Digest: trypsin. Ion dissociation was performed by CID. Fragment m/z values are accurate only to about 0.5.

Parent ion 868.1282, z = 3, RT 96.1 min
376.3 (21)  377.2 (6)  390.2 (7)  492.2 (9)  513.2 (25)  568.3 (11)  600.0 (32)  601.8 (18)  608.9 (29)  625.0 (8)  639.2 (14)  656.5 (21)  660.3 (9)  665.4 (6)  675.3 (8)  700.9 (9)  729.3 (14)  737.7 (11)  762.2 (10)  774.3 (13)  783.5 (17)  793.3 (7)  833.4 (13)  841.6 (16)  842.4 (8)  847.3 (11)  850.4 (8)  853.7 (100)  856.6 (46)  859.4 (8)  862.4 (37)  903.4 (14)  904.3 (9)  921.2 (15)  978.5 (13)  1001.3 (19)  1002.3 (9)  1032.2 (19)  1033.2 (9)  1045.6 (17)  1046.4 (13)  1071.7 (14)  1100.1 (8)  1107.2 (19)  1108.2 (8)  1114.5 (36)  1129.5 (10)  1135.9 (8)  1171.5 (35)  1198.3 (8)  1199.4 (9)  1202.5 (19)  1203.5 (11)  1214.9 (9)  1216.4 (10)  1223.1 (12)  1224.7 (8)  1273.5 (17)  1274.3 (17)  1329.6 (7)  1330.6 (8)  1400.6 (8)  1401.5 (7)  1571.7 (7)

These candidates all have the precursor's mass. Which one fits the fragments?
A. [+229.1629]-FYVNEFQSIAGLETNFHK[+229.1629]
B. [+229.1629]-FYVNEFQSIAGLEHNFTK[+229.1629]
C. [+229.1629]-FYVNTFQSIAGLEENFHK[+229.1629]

C fits best. Compare the matched b and y ions: 8 for A, 5 for B and 17 for C.

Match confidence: very high
What each peak is: 376.3: y1; 513.2: y2; 601.8: y8++; 639.2: b3; 660.3: y3; 665.4: b9++; 700.9: b10++; 729.3: b11++; 737.7: y11++; 774.3: y4; 850.4: b13++; 862.4: parent-H2O+++; 903.4: y5; 904.3: y5 iso1; 1001.3: b6; 1002.3: b6 iso1; 1032.2: y6 or y16++; 1045.6: b16++; 1114.5: b17++; 1129.5: b7; 1199.4: b8-NH3; 1202.5: y8; 1203.5: y8 iso1; 1216.4: b8; 1273.5: y9; 1274.3: y9 iso1; 1329.6: b9; 1400.6: b10; 1401.5: b10 iso1